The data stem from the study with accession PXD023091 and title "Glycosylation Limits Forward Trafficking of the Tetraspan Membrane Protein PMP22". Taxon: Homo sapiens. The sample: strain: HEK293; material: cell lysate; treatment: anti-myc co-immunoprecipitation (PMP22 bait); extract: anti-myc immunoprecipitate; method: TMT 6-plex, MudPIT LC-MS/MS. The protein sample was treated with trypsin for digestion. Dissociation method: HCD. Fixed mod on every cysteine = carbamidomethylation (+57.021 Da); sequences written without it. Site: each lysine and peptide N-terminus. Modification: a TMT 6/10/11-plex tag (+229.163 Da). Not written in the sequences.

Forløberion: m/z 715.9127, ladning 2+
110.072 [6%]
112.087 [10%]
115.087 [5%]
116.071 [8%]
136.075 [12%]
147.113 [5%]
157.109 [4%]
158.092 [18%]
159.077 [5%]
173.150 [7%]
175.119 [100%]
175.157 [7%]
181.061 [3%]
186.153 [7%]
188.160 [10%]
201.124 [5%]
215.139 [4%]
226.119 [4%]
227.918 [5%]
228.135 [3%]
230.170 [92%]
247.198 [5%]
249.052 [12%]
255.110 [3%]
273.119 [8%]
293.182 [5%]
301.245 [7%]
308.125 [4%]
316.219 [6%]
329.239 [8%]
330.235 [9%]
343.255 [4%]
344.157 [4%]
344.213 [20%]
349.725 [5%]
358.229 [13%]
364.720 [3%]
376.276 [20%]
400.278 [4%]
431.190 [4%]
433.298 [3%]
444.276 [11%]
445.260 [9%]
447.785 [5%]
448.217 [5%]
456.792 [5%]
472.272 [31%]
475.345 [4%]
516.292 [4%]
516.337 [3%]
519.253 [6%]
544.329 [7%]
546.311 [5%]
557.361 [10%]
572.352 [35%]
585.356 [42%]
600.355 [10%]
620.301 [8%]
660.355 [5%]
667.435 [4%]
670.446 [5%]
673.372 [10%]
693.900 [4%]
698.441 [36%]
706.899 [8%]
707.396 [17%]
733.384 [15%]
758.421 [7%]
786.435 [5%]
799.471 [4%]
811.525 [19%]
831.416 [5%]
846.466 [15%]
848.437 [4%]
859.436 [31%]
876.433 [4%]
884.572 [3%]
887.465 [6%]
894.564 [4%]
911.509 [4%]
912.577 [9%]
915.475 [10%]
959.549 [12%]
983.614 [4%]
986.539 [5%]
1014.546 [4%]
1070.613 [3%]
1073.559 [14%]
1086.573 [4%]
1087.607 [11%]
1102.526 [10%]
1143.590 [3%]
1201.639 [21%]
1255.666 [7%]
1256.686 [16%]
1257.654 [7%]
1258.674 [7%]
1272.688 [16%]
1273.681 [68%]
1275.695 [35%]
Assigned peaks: y1 at 175.119, whole tag at 230.170, b3 at 585.356, b4 at 698.441, b2 at 472.272, b1 at 344.213, b5 at 811.525, y1-NH3 at 158.092, precursor-NH3++ at 707.396, y8 at 846.466, y7 at 733.384, y9 at 959.549, y10 at 1087.607, a2 at 444.276, immonium R-NH3 at 112.087, a3 at 557.361, b6 at 912.577, y2-NH3 at 273.119, y6 at 620.301, a1 at 316.219, y5 at 519.253, a4 at 670.446, y4 at 448.217, b6-H2O at 894.564, b7 at 983.614, y3-NH3 at 344.157, y4-NH3 at 431.190, y1-H2O at 157.109, a6 at 884.572
Putative peptide: NQLILTASADR
Est. probability: 0.99
Other candidates: none
Chemical formula: C58[13C]4H108N17[15N]O20
Precursor error: +1.2 ppm
Matched intensity: 46%
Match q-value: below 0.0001
Organism: Homo sapiens
Measured neutral mass: 1429.811 Da